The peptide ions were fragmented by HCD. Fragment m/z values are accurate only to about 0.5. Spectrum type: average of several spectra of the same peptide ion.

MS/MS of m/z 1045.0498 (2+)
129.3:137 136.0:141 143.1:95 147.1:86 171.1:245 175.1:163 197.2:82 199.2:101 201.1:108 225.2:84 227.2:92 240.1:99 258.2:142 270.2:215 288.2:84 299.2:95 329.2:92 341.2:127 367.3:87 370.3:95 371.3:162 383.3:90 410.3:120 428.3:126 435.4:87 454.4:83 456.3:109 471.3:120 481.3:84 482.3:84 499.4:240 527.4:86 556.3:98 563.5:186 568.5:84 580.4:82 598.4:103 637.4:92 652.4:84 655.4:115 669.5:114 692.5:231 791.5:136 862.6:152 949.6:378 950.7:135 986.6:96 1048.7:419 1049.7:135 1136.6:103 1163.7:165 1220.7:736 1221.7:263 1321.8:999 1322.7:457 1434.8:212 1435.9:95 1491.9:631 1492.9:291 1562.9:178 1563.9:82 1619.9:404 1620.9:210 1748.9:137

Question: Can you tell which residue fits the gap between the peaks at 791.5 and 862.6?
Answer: Here the gap is 71.1, a match for alanine (A) with its residue mass of 71.0.

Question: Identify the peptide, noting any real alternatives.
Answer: VAVAEGAGLTGDVSAVEQFIR - secure

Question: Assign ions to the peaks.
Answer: 143.1 [a2]; 171.1 [b2]; 175.1 [y1]; 270.2 [b3]; 288.2 [y2]; 341.2 [b4]; 435.4 [y3]; 499.4 [a6]; 527.4 [b6]; 563.5 [y4]; 580.4 [b7-H2O]; 598.4 [b7]; 637.4 [b8-H2O]; 652.4 [y12-H2O++]; 655.4 [b8]; 692.5 [y5]; 791.5 [y6]; 862.6 [y7]; 949.6 [y8]; 950.7 [y8 iso1]; 1048.7 [y9]; 1049.7 [y9 iso1]; 1163.7 [y10]; 1220.7 [y11]; 1221.7 [y11 iso1]; 1321.8 [y12]; 1322.7 [y12 iso1]; 1434.8 [y13]; 1435.9 [y13 iso1]; 1491.9 [y14]; 1492.9 [y14 iso1]; 1562.9 [y15]; 1563.9 [y15 iso1]; 1619.9 [y16]; 1620.9 [y16 iso1]; 1748.9 [y17]

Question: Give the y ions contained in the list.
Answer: y1, y2, y3, y4, y5, y6, y7, y8, y9, y10, y11, y12, y13, y14, y15, y16 and y17.

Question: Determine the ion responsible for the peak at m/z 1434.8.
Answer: The ion y13 gives the peak at m/z 1434.8; it corresponds to the last 13 residues (LTGDVSAVEQFIR), charge 1+.

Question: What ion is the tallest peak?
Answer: m/z 1321.8 is labelled y12, which refers to the last 12 residues (TGDVSAVEQFIR), charge 1+.